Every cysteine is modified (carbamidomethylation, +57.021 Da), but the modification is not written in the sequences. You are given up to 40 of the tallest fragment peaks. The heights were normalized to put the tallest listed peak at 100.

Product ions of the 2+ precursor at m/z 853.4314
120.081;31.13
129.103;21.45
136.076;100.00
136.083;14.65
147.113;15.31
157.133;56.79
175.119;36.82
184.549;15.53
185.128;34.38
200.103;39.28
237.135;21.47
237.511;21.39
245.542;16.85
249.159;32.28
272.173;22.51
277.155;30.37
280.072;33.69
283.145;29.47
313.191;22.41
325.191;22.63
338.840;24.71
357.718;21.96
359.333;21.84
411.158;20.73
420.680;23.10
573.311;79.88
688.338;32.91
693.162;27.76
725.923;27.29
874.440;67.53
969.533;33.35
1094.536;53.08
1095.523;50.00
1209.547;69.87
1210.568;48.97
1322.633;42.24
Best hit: AIAQLDGYSVDGNNIR
Est. probability: 99%
Modifications: none | Formula: C72H116N22O26 | Monoisotopic mass: 1704.8431 Da | Explained intensity: 48% | Bonds covered: 8 of 15 | Source protein: RRM domain-containing protein (RRG08_026720, A0AAE0XWP3) | Protein's organism: Elysia crispata
Identified fragments:
175.119  y1
573.311  y5
688.338  y6
874.440  y8
1094.536  y10
1209.547  y11
1322.633  y12
185.128  b2
157.133  a2
200.103  internal AQ
136.076  Imm-Y

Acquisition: The material is from Elysia crispata. Experimental condition: material: mucus; time: adult. The proteins had been digested by trypsin. For these measurements the instrument was Q Exactive and fragmentation was done by HCD.